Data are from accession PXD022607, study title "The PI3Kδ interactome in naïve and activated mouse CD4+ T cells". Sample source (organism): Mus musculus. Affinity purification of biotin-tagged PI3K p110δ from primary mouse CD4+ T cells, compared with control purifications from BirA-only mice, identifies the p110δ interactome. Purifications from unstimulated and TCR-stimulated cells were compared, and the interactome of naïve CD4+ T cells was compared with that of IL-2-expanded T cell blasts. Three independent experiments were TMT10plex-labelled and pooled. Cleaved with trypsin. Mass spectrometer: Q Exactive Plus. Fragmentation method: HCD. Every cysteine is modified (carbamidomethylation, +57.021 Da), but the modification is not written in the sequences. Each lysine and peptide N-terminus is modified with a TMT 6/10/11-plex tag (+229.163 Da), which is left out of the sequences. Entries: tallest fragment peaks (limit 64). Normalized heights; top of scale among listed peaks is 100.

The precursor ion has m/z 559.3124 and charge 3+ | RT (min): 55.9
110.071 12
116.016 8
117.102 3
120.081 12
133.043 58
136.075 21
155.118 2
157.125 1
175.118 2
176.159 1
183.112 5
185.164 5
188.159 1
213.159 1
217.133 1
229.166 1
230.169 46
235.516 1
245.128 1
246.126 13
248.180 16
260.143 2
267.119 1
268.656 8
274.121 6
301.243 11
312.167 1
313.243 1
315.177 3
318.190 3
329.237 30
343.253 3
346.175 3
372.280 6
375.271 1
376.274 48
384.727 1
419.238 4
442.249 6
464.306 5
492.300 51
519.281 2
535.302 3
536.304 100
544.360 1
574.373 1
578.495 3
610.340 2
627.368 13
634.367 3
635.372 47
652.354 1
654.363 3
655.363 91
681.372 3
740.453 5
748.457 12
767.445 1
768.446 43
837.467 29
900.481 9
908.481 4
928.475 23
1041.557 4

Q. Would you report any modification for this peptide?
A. No, there is none to report.

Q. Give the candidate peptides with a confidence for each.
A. VYYICIVCK
Confidence in the match: near certain, 99%
Runners-up: none

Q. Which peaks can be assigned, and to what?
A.
y1 376.27
y2 536.30
y2++ 268.66
y3 635.37
y3++ 318.19
y4 748.46
y5 908.48
b1 329.24
b2 492.30
b3 655.36
b4 768.45
b5 928.48
b6 1041.56
y2-NH3 519.28
y2-NH3++ 260.14
a1 301.24
a2 464.31
a3 627.37
a4 740.45
a5 900.48
int(IV-CO) 185.16
int(IV) 213.16
int(IC-CO) 246.13
int(IC) 274.12
imm(C(cam)) 133.04
imm(Y) 136.08
tag ion 230.17

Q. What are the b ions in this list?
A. b1, b2, b3, b4, b5 and b6.